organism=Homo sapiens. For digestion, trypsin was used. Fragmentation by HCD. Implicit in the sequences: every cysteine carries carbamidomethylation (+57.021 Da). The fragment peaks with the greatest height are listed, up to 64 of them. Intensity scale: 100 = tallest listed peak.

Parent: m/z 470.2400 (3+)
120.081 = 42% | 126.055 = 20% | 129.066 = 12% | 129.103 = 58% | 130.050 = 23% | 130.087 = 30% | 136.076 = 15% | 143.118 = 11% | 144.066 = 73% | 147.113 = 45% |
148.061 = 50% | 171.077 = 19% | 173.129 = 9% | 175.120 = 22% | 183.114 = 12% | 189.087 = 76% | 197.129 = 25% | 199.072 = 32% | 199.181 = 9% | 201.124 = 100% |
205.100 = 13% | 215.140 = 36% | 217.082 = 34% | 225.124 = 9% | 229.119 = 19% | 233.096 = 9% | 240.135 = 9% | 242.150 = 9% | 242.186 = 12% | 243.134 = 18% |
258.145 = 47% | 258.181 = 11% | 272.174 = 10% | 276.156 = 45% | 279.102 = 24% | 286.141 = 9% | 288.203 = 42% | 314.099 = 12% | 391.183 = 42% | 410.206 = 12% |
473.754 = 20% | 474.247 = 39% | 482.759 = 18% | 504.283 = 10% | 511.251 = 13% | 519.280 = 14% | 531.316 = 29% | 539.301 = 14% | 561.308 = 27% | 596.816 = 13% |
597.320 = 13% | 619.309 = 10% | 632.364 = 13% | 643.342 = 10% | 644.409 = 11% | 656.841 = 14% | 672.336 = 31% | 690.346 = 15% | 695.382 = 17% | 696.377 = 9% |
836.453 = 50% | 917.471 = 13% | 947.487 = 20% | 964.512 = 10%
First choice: DTDIQGFLKN(+0.98)EK (prob. 90%)
Modified residues: deamidation on N10
Elemental formula: C61H97N15O23
Bonds covered: 9 of 11
From protein: Nuclear pore complex protein Nup93 (NUP93, Q8N1F7)
Position in protein: 95-106
Protein's organism: Homo sapiens
Measured neutral mass: 1407.698 Da
Residues the ladder does not order: D1-T2, G6-F7
Peak assignments:
m/z 147.113: y1
m/z 276.156: y2
m/z 391.183: y3
m/z 519.280: y4
m/z 632.364: y5
m/z 836.453: y7
m/z 964.512: y8
m/z 482.759: y8 2+
m/z 539.301: y9 2+
m/z 596.816: y10 2+
m/z 217.082: b2
m/z 129.103: y1-H2O
m/z 130.087: y1-NH3
m/z 258.145: y2-H2O
m/z 947.487: y8-NH3
m/z 473.754: y8-H2O 2+
m/z 474.247: y8-NH3 2+
m/z 199.072: b2-H2O
m/z 314.099: b3-H2O
m/z 189.087: a2
m/z 201.124: internal-DI-CO
m/z 229.119: internal-DI
m/z 242.150: internal-IQ
m/z 242.186: internal-LK
m/z 504.283: internal-FLKN(+0.98)
m/z 120.081: immonium F
m/z 597.320: y10 2+ M+1